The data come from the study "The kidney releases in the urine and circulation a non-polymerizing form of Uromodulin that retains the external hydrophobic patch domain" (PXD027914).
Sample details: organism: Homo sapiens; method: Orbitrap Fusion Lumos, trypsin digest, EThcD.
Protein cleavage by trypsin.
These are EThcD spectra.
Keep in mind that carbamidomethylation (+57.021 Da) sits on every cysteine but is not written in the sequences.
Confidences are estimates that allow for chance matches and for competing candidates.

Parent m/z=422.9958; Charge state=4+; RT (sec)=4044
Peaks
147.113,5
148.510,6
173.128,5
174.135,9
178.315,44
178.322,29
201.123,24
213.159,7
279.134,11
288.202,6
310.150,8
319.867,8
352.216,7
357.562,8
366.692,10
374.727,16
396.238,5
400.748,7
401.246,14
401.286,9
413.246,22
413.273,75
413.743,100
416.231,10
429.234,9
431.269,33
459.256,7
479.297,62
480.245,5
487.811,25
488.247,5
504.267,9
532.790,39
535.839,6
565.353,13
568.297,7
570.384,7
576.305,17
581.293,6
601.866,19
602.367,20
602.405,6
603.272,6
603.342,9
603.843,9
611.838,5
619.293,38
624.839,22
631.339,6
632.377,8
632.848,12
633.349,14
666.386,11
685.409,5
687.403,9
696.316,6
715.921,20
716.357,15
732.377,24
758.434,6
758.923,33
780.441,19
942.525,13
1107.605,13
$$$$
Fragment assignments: y1 +K = 147.113, y4 +EVE = 504.267, y5 +D = 619.293, y5^2 = 310.150, y6 +L = 732.377, y6^2 = 366.692, z4 = 488.247, z5 +D = 603.272, z6 +L = 716.357, z8 +IL = 942.525, z13^2 = 758.923, b8^2 = 479.297, b8^3 = 319.867, b9^2 +L = 535.839, b9^3 = 357.562, c1 +R = 174.135, c6^2 = 374.727, c7^2 +I = 431.269, c8^2 +L = 487.811, c10^2 +LD = 601.866, c11^2 +E = 666.386, c12^2 +V = 715.921, c13^2 +E = 780.441, internal-VI = 213.159, internal-SVIL = 413.273, c10^2+i = 602.367
Ranked matches:
#1 RKPYSVILLDEVEK - near certain
Monoisotopic mass: 1687.9509 Da; Precursor mass error: +1.9 ppm; Intensity explained: 48%; Bond coverage: 9 of 13; Order not fixed by the main ion series: K2-V6